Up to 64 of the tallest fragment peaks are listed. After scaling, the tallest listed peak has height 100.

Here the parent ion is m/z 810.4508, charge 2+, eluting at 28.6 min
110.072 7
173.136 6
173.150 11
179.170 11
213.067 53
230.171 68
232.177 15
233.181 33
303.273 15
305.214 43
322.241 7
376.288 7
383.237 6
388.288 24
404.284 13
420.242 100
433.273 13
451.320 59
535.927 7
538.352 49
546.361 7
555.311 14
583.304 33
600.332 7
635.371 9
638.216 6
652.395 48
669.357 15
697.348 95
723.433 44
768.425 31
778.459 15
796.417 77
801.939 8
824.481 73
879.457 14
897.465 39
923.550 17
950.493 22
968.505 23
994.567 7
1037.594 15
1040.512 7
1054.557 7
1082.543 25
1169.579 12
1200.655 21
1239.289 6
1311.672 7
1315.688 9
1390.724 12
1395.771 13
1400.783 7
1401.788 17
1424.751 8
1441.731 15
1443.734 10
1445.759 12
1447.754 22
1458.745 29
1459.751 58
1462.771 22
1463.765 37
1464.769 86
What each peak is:
m/z 451.320: y1 +K(tmtpro)
m/z 538.352: y2 +S
m/z 652.395: y3 +N
m/z 723.433: y4 +A
m/z 824.481: y5 +T
m/z 923.550: y6 +V
m/z 1037.594: y7 +N
m/z 1200.655: y8 +Y
m/z 420.242: b1 +(tmtpro)-D
m/z 583.304: b2 +Y
m/z 697.348: b3 +N
m/z 796.417: b4 +V
m/z 897.465: b5 +T
m/z 968.505: b6 +A
m/z 1082.543: b7 +N
m/z 1169.579: b8 +S
m/z 635.371: y3-NH3
m/z 879.457: b5-H2O
m/z 950.493: b6-H2O
m/z 555.311: a2
m/z 669.357: a3
m/z 768.425: a4
m/z 1054.557: a7
m/z 801.939: precursor-NH3^2+
m/z 305.214: cleaved tag
Top candidate: (tmtpro)-DYNVTANSK(tmtpro)
ID confidence: 99%
Formula: C58[13C]14H116N14[15N]4O23
Monoisotopic mass: 1618.8812 Da
Intensity explained: 56%
Source protein: L-lactate dehydrogenase A chain (LDHA, P00338)
Protein positions: 82-90
Organism: Homo sapiens
Precursor neutral mass: 1618.887 Da
Order not fixed by the main ion series: none

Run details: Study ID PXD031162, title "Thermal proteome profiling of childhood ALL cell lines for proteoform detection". organism=Homo sapiens. Experimental condition: material: cells; health: childhood B cell precursor acute lymphoblastic leukemia; extract: soluble protein after heat treatment; fraction: 56. Enzymatic digestion was performed using trypsin. Instrument and fragmentation method: Q Exactive HF, HCD.